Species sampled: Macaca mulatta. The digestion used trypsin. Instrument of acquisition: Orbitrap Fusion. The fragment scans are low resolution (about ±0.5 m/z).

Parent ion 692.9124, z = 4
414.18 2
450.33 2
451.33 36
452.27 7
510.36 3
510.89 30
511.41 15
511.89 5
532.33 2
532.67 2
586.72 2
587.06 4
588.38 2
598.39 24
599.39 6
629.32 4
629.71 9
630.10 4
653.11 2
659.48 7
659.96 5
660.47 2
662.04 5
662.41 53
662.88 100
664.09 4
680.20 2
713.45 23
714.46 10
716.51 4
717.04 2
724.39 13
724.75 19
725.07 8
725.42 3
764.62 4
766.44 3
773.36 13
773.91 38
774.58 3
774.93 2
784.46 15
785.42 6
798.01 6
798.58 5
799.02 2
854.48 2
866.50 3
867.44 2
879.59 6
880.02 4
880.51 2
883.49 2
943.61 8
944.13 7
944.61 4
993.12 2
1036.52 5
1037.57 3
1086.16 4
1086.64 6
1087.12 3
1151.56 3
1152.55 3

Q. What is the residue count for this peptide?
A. Length: 16 residues.

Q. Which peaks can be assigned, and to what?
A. 451.33 -> y1; 598.39 -> y2; 713.45 -> y3; 784.46 -> y4; 883.49 -> y5; 588.38 -> b3; 510.89 -> b4++; 716.51 -> b8++; 798.01 -> b9++; 879.59 -> b10++; 943.61 -> b11++; 1086.16 -> b14++; 766.44 -> y4-H2O; 773.91 -> y10-H2O++; 452.27 -> y1 isotope; 599.39 -> y2 isotope; 714.46 -> y3 isotope; 785.42 -> y4 isotope

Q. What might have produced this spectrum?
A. (+304.21)-LGIK(+304.21)PSINYYQVADFK(+304.21) (prob. 99%)

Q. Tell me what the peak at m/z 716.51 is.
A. You are looking at b8++ at m/z 716.51, which corresponds to the first 8 residues (LGIKPSIN), charge 2+.